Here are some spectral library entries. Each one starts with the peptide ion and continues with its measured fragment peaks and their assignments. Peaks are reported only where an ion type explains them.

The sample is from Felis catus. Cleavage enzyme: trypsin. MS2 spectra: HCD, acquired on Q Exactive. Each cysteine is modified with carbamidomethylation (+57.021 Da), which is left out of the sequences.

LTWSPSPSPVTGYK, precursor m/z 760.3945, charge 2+
	129.102|8 <y_1-H2O+>
	136.076|6 <Y immonium>
	147.113|5 <y_1+>
	157.097|9 <SP-CO internal>
	159.092|100 <W immonium>
	185.092|18 <SP internal>
	187.144|15 <a_2+>
	197.129|5 <b_2-H2O+>
	215.139|24 <b_2+>
	246.124|10 <WS-CO internal>
	260.139|5 <TW-CO internal>
	274.119|17 <WS internal>
	288.133|8 <TW internal>
	357.156|4 <TWS-H2O internal>
	367.199|5 <y_3+>
	375.167|4 <TWS internal>
	381.213|4 <PSPV internal>
	383.208|23 <b_3-H2O+>
	424.729|11 <y_8++>
	468.246|16 <y_4+>
	470.239|16 <b_4-H2O+>
	488.251|7 <b_4+>
	516.772|19 <y_10++>
	560.285|3 <y_11++>
	664.367|21 <y_6+>
	751.396|5 <y_7+>
	848.450|39 <y_8+>
	935.484|17 <y_9+>
	1014.528|5 <y_10-H2O+>
	1032.535|93 <y_10+>
	1119.569|30 <y_11+>
	1305.648|6 <y_12+>
Estimated probability: 99%

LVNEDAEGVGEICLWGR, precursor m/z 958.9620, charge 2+
	175.119|10 <y_1+>
	185.165|37 <a_2+>
	213.160|19 <b_2+>
	214.118|7 <VN internal>
	216.098|7 <NE-CO internal>
	226.082|10 <NE-H2O internal>
	232.140|36 <y_2+>
	244.092|28 <NE internal>
	327.202|17 <b_3+>
	343.161|5 <VNE internal>
	359.120|22 <NED internal>
	418.219|26 <y_3+>
	430.156|12 <NEDA internal>
	456.245|6 <b_4+>
	531.304|11 <y_4+>
	571.271|5 <b_5+>
	691.335|24 <y_5+>
	804.416|18 <y_6+>
	828.376|6 <b_8+>
	933.455|10 <y_7+>
	990.482|100 <y_8+>
	1089.548|12 <y_9+>
	1146.573|57 <y_10+>
	1275.616|24 <y_11+>
	1346.644|18 <y_12+>
	1461.670|14 <y_13+>
Estimated probability: 99%

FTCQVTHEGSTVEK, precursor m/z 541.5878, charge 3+
	101.071|3 <Q immonium>
	102.055|3 <E immonium>
	110.072|7 <H immonium>
	120.081|100 <F immonium>
	129.102|11 <y_1-H2O+>
	130.086|9 <y_1-NH3+>
	133.043|9 <C(cam) immonium>
	147.113|14 <y_1+>
	221.129|35 <a_2+>
	249.123|10 <b_2+>
	258.145|10 <y_2-H2O+>
	262.086|5 <TC internal>
	276.156|9 <y_2+>
	289.097|13 <CQ internal>
	388.165|4 <CQV internal>
	390.143|3 <TCQ internal>
	443.716|6 <y_8++>
	489.213|3 <TCQV internal>
	494.244|4 <y_9++>
	543.776|4 <y_10++>
	598.802|4 <y_11-H2O++>
	599.294|8 <y_11-NH3++>
	607.806|4 <y_11++>
	620.326|8 <y_6+>
	678.813|3 <y_12-H2O++>
	679.310|5 <y_12-NH3++>
	687.819|23 <y_12++>
	729.338|3 <y_13-H2O++>
	738.344|15 <y_13++>
	749.366|8 <y_7+>
	886.426|8 <y_8+>
	987.474|12 <y_9+>
	1086.546|5 <y_10+>
Estimated probability: 99%